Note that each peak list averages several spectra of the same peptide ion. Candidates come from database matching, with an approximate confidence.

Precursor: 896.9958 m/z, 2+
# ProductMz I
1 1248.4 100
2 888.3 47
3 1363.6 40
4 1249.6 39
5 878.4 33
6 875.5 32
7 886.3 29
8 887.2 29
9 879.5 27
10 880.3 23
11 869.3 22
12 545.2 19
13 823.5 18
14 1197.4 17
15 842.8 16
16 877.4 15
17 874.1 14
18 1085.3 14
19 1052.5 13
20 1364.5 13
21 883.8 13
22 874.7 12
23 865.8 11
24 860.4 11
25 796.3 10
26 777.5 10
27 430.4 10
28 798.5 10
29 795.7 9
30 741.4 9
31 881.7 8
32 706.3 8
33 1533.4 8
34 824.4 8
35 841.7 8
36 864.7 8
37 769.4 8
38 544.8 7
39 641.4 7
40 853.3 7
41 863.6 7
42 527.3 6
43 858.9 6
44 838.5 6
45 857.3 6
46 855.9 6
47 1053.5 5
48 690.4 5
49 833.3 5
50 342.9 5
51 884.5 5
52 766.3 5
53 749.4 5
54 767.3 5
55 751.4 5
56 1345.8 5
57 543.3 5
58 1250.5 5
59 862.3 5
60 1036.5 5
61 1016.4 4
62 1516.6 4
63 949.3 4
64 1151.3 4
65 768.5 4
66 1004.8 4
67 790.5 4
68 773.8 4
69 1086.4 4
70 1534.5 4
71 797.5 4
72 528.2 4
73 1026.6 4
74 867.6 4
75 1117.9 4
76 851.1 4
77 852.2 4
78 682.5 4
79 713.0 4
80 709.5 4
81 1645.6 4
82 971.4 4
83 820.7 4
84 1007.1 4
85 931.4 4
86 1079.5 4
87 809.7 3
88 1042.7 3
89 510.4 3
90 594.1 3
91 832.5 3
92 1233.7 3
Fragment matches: 543.3 y5 | 706.3 y6 | 777.5 y7 | 1052.5 y9 | 1248.4 y11 | 796.3 y14++ | 545.2 b5 | 741.4 b7 | 1016.4 b9 | 1250.5 b11 | 1516.6 b14-NH3 | 1363.6 y12 or b12 | 1053.5 y9 isotope | 1249.6 y11 isotope
Match: TTNLDPVFQAYIGILK
Chance of being right: 0.99
Chemical formula: C84H133N19O24; Intensity explained: 28%; Bond coverage: 6 of 15; Protein: Keratin, type II cytoskeletal 2 epidermal (Krt2, Q6IG02); Residues: 241-256; Protein's organism: Rattus norvegicus; Residues whose order the peaks leave open: N3-D5, P6-V7, F8-Q9, I12-K16

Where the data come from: The biological material was derived from Rattus norvegicus. Fragmentation type: CID. MS2 resolution: low (0.5 m/z tolerance).